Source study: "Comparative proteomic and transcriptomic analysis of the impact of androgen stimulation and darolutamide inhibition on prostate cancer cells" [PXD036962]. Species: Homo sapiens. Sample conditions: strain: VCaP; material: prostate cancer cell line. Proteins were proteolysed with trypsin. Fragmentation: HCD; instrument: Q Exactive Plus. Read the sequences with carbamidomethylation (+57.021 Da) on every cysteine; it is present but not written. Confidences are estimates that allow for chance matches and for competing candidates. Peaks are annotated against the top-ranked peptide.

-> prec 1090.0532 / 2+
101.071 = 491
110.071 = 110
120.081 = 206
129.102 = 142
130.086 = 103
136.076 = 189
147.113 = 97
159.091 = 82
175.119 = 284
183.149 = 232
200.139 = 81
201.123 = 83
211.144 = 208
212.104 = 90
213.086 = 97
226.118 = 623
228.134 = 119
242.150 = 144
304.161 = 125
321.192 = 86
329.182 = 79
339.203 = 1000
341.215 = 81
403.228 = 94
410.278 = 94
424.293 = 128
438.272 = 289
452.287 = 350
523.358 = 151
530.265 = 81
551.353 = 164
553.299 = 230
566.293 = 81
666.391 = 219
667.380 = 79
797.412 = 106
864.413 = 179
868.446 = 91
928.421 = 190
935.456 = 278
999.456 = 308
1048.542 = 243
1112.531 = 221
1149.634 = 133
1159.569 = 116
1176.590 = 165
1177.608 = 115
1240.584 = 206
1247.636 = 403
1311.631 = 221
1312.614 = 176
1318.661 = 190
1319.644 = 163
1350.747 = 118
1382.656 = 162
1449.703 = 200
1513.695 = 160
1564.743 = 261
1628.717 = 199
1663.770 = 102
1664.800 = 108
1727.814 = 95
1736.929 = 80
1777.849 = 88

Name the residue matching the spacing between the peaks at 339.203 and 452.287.
The spacing of 113.084 matches leucine or isoleucine (L/I), whose residue mass is 113.084.

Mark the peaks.
175.12 → y1
304.16 → y2
403.23 → y3
566.29 → y4
928.42 → y8
999.46 → y9
1112.53 → y10
1240.58 → y11
1311.63 → y12
1382.66 → y13
1513.70 → y14
1628.72 → y15
1727.81 → y16
864.41 → y16^2
211.14 → b2
339.20 → b3
452.29 → b4
551.35 → b5
666.39 → b6
797.41 → b7
868.45 → b8
935.46 → y9-CH4SO
1048.54 → y10-CH4SO
1247.64 → y12-CH4SO
1449.70 → y14-CH4SO
1564.74 → y15-CH4SO
321.19 → b3-H2O
183.15 → a2
424.29 → a4
523.36 → a5
226.12 → PQ internal
242.15 → QL internal
329.18 → IASG internal
341.22 → QLV internal
438.27 → PQLV internal
553.30 → PQLVD internal
101.07 → imm(Q)
136.08 → imm(Y)

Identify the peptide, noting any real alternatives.
1) LPQLVDMAAQIASGM[Oxidation]AYVER [firm]

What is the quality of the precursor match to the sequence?
The computed m/z is 1090.0479; the error is therefore +4.8 ppm.